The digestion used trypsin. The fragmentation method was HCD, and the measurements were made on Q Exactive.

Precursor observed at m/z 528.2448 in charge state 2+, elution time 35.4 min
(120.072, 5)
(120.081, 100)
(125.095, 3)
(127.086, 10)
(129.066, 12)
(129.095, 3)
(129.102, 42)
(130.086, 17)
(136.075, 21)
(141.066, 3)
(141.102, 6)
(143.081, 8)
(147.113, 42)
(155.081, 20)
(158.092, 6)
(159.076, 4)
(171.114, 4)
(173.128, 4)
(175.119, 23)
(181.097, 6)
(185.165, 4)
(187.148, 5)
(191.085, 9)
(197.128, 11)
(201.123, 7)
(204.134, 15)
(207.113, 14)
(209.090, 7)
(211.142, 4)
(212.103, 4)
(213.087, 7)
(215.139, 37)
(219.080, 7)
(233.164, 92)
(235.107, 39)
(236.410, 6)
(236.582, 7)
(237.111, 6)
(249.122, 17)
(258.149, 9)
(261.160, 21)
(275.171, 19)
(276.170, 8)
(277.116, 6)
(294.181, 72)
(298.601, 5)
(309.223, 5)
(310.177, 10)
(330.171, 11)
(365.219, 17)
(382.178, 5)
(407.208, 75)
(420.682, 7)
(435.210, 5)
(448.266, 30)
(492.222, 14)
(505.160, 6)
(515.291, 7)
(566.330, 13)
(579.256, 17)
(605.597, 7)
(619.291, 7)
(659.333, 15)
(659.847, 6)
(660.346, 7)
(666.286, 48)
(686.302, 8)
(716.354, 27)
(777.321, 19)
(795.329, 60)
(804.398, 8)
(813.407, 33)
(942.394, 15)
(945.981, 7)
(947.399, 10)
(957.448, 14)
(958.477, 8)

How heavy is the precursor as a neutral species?
Taking the proton mass 1.00728 off the m/z and then multiplying by 2 gives 1054.475 Da.

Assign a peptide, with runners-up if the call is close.
* LFESSGC[Carbamidomethyl]AGK - 0.99

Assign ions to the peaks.
y(1) = 147.113, y(2) = 204.134, y(3) = 275.171, y(5) = 492.222, y(6) = 579.256, y(7) = 666.286, y(8) = 795.329, y(9) = 942.394, b(2) = 261.160, y(1)-18 = 129.102, y(1)-17 = 130.086, y(8)-18 = 777.321, a(2) = 233.164, immonium F = 120.081

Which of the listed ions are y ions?
y1, y2, y3, y5, y6, y7, y8 and y9.

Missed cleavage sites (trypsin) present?
There are none.

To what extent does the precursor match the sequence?
The theoretical value, m/z 528.2449, yields a relative error of -0.3 ppm.